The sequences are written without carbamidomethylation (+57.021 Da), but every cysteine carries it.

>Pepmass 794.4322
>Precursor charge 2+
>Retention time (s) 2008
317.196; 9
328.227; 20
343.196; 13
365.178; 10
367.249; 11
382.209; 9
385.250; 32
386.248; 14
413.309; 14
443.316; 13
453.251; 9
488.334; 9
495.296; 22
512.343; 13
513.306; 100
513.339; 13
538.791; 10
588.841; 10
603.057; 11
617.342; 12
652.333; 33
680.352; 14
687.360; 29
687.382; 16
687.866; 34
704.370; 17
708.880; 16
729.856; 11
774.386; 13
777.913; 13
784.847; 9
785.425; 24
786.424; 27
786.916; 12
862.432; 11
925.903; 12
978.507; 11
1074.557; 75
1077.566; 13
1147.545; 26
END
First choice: TIIIANTSNM[Oxidation]PVAAR
How sure: confident
Mods: oxidation on M10
Formula: C67H118N20O22S
Calculated mass: 1586.8450 Da
Error: +3.0 ppm
Ions assigned: 317.20 y3, 328.23 b3, 512.34 b5, 513.31 y5, 687.36 y13++, 687.87 y13++ isotope, 774.39 y7, 785.43 p-H2O++, 1147.55 y11

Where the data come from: The sample was digested using trypsin. The instrument in this experiment was timsTOF Pro.